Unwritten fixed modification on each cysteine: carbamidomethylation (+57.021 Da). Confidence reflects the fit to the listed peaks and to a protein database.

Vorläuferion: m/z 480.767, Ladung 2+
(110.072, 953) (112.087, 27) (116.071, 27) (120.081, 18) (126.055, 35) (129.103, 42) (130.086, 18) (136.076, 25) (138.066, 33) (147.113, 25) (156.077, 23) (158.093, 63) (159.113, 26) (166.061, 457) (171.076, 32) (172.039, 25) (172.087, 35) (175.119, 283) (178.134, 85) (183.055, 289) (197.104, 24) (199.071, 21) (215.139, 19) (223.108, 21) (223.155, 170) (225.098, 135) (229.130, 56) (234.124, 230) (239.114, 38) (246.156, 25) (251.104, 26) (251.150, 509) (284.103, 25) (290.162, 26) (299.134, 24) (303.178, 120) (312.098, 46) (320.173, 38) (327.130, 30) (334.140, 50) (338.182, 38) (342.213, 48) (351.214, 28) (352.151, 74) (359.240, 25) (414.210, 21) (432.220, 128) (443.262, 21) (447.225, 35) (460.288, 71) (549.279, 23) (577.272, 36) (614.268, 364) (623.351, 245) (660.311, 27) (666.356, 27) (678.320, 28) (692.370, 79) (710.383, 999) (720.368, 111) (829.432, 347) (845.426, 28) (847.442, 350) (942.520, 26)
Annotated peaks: imm. H at 110.072, imm. R-17 at 112.087, imm. Y at 136.076, y(1)-17 at 158.093, y(1) at 175.119, internal HS-28 at 197.104, internal TL at 215.139, internal SY-28 at 223.108, a(2) at 223.155, internal HS at 225.098, y(2)-17 at 229.130, y(2) at 246.156, internal SY at 251.104, b(2) at 251.150, y(5)-18^2 at 303.178, b(3)-18 at 320.173, internal SYT-18 at 334.140, b(3) at 338.182, y(3)-17 at 342.213, internal SYT at 352.151, y(3) at 359.240, y(4)-17 at 443.262, y(4) at 460.288, y(5) at 623.351, y(6)-18 at 692.370, y(6) at 710.383, y(7)-18 at 829.432, y(7) at 847.442
Putative peptide: IHSYTLAR
Probability: 99%
Mods: none; Explained intensity: 66%; Observed mass: 959.519 Da; Order not fixed by the main ion series: none

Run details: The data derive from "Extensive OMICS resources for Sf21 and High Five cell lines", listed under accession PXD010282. Species in the dataset: Spodoptera frugiperda and Trichoplusia ni. Proteolytic enzyme: trypsin. Fragment peaks have been charge-reduced to 1+ wherever their charge could be determined.